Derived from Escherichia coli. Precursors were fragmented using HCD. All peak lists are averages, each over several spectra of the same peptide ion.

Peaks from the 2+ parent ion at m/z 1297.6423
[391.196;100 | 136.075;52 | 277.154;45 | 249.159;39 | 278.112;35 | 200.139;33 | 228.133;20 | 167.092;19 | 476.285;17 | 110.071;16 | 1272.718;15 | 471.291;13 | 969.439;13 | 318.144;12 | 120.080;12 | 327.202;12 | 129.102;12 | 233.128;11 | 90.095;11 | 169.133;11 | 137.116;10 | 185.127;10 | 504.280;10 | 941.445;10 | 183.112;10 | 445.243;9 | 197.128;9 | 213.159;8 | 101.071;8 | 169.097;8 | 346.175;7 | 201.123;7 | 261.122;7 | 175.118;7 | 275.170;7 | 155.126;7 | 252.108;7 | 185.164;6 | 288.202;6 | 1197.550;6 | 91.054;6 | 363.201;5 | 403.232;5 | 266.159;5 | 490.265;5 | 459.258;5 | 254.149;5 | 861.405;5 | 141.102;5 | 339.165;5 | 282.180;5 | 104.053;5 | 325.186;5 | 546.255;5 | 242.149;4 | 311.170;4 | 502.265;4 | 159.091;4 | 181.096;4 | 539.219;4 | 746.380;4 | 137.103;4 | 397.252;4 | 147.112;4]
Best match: LYNIVPYGIDATGH[+57.0215]IDYAD[+57.0215]LEK - 0.20; else LYNIVPYGIDATGH[+57.0215]IDYADLE[+57.0215]K - 0.15
The site of the modification is ambiguous.
Fragment assignments, taking the likeliest candidate:
mz,ion
147.11,y1
277.15,b2
391.20,b3
504.28,b4
129.10,y1-18
249.16,a2
363.20,a3
476.29,a4
318.14,internal PYG
327.20,internal NIV
490.27,internal YNIV
546.26,internal PYGID
110.07,immonium H
136.08,immonium Y